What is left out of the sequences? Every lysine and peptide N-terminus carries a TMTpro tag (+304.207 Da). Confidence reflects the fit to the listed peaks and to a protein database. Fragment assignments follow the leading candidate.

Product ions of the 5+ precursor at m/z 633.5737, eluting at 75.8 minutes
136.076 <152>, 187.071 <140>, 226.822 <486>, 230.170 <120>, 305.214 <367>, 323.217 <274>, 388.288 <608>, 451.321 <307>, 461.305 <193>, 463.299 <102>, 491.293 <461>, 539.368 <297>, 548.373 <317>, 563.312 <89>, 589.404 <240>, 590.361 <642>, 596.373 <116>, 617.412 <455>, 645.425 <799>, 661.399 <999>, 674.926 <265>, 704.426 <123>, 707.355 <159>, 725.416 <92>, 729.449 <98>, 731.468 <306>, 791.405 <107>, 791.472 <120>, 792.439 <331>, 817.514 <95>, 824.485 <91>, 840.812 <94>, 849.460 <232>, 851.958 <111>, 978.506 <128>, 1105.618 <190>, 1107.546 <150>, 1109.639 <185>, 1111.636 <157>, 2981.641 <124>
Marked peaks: 451.321 -> y1 | 548.373 -> y2 | 645.425 -> y3 | 323.217 -> y3^2 | 539.368 -> y4^2 | 617.412 -> y6^2 | 674.926 -> y7^2 | 731.468 -> y8^2 | 729.449 -> y11^3 | 791.472 -> y13^3 | 491.293 -> b1 | 590.361 -> b2 | 661.399 -> b3 | 792.439 -> b4 | 849.460 -> b5 | 978.506 -> b6 | 1107.546 -> b7 | 851.958 -> b9^2 | 463.299 -> a1 | 187.071 -> internal GE | 596.373 -> internal YK | 704.426 -> internal DGVK | 725.416 -> internal EYK | 824.485 -> internal YKLD | 136.076 -> immonium Y | 305.214 -> whole tag
Interpretation: WVAMGEEYKLDGVKPPK (0.99)
Modifications: only the fixed ones
Chemical formula: C122[13C]28H239N25[15N]8O37S
Mass error: +2.0 ppm
Share of listed intensity explained: 72%
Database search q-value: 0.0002
Precursor neutral mass: 3162.832 Da

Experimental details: Digestion enzyme: trypsin. The experiment used Orbitrap Fusion Lumos as its mass spectrometer.